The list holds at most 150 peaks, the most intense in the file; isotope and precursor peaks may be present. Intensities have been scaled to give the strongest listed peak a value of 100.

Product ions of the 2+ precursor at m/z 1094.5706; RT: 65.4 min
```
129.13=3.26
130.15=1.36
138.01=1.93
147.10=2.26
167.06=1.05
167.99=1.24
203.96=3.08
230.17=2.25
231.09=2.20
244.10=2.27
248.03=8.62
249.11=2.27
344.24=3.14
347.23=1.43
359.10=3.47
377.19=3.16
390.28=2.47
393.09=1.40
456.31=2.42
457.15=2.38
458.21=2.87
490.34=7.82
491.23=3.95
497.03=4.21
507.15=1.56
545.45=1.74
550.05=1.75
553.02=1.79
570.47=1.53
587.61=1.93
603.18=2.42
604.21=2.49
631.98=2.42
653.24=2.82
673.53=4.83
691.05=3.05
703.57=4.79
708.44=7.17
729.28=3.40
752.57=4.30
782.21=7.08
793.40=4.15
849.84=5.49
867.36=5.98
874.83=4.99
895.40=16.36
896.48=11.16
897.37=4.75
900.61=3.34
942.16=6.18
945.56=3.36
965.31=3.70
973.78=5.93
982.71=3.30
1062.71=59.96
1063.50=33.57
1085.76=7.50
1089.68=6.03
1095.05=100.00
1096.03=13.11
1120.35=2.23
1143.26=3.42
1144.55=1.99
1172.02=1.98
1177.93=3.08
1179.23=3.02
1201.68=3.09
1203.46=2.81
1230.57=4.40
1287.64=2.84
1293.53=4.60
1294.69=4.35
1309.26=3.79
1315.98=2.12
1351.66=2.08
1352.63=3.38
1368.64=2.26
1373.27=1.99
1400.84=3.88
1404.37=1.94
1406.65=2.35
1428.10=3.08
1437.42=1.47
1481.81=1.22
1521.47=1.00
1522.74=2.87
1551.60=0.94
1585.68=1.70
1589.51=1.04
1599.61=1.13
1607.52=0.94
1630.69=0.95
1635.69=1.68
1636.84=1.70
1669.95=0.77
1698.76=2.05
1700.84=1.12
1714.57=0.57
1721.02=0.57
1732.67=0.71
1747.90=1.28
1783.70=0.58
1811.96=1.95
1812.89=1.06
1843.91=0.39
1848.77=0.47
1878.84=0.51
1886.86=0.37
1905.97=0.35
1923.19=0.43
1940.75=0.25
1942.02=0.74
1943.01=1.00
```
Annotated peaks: 147.10 [y1+], 248.03 [y2+], 377.19 [y3+], 490.34 [y4+], 603.18 [y5+], 1293.53 [y11+], 1406.65 [y12+], 1635.69 [y15+], 973.78 [y18++], 456.31 [b4+], 553.02 [b5+], 782.21 [b8+], 895.40 [b9+], 1089.68 [b11+], 1351.66 [b13+], 1585.68 [b15+], 1698.76 [b16+], 849.84 [b16++], 1811.96 [b17+], 129.13 [y1-H2O+], 230.17 [y2-H2O+], 359.10 [y3-H2O+], 653.24 [a7+], 1085.76 [precursor-H2O++], 896.48 [b9+ 13C], 1294.69 [y11+ 13C], 1636.84 [y15+ 13C], 1812.89 [b17+ 13C]
Interpretation: IEGRPGATLPPM(ox)DFSILETK (prob. 99%)
Mods: oxidation on M12
Molecular formula: C97H158N24O31S
Neutral mass: 2187.127 Da

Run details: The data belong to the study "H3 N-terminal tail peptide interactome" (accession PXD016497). Taxon: Xenopus laevis. Conditions of this sample: material: egg extract; extract: biotinylated H3.3 N-terminal tail peptide pull-down, streptavidin beads. Digest: trypsin. MS instrument: Orbitrap Fusion | fragmentation: HCD. Low-resolution MS/MS; allow 0.5 m/z on fragment masses.